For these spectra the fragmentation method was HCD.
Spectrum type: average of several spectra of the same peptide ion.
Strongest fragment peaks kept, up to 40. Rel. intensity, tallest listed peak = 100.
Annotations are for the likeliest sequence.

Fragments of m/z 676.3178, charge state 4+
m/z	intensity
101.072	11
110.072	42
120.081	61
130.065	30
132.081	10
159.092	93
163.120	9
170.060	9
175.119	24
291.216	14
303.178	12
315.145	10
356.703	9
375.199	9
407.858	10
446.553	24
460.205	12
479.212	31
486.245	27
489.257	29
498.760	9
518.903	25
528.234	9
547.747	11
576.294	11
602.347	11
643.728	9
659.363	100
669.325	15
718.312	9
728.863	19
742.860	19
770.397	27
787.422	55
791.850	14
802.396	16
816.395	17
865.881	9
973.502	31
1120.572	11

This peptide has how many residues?
Length: 20 residues.

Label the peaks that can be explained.
175.119 y1
303.178 y2
489.257 y3
602.347 y4
659.363 y5
787.422 y6
973.502 y7
1120.572 y8
460.205 b10^3
718.312 b11^2
479.212 b11^3
791.850 b12^2
528.234 b12^3
770.397 y6-NH3
356.703 b5-H3PO4^2
547.747 b8-H2O^2
576.294 b9-H3PO4^2
669.325 b11-H3PO4^2
742.860 b12-H3PO4^2
816.395 b13-H3PO4^2
315.145 internal-WQ
101.072 immonium Q
110.072 immonium H
120.081 immonium F
159.092 immonium W

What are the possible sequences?
[+144.1021]-RRAS[+79.9663]DSNTHEGFFWQGLWQR
How sure: good, 85%
Runners-up: [+144.1021]-RRASDS[+79.9663]NTHEGFFWQGLWQR (speculative, 10%); [+144.1021]-RRASDSNT[+79.9663]HEGFFWQGLWQR (speculative, 5%)

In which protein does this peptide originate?
F-box only protein 6 (Fbxo6, Q9QZN4), residues 273 to 292.

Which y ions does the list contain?
y1, y2, y3, y4, y5, y6, y7 and y8.